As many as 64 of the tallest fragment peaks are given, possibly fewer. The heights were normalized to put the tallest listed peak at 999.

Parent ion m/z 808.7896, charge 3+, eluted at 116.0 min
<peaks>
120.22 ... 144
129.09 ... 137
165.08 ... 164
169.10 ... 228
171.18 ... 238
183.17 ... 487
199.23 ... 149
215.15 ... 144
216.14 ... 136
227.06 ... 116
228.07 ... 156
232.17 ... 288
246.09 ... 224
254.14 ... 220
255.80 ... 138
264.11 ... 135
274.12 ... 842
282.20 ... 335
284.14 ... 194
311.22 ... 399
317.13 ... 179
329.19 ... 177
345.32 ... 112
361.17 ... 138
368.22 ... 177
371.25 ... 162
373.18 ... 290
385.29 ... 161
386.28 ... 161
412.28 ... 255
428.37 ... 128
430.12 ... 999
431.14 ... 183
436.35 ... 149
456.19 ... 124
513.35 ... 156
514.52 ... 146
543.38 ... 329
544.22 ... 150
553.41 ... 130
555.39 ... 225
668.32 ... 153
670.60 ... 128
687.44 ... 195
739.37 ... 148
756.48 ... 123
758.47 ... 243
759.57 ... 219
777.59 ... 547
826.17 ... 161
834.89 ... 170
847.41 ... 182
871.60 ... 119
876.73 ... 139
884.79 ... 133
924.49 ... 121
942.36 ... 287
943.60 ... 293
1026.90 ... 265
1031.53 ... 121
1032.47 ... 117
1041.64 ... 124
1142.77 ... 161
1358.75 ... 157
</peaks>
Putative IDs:
  [Acetyl]-AC[Carbamidomethyl]VGIITNPVNTTVAIAAEVLKK (0.85)
  anything else (0.15)
Modifications: acetylation on the N-terminus and carbamidomethylation on C2
Elemental formula: C107H186N28O33S
Monoisotopic mass: 2423.3458 Da
Matched intensity: 38%
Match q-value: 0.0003
Explained peaks: 430.12 [b4], 274.12 [b2], 777.59 [y15++ or b15++], 543.38 [b5], 373.18 [b3], 1026.90 [y20++], 758.47 [y7], 246.09 [a2], 687.44 [y6], 431.14 [b4 isotope], 371.25 [y3-NH3], 1142.77 [y11], 544.22 [b5 isotope], 436.35 [y8++ or b8++], 739.37 [b7-H2O], 129.09 [y1-H2O], 1041.64 [y10], 871.60 [y8]

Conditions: The sample was obtained from Salmonella phage SPN3US. The sample: material: cells; medium: M9CA medium with glucose. The peptides come from proteins digested with trypsin. For these measurements the instrument was Orbitrap Fusion Lumos. Low-resolution MS/MS; allow 0.5 m/z on fragment masses.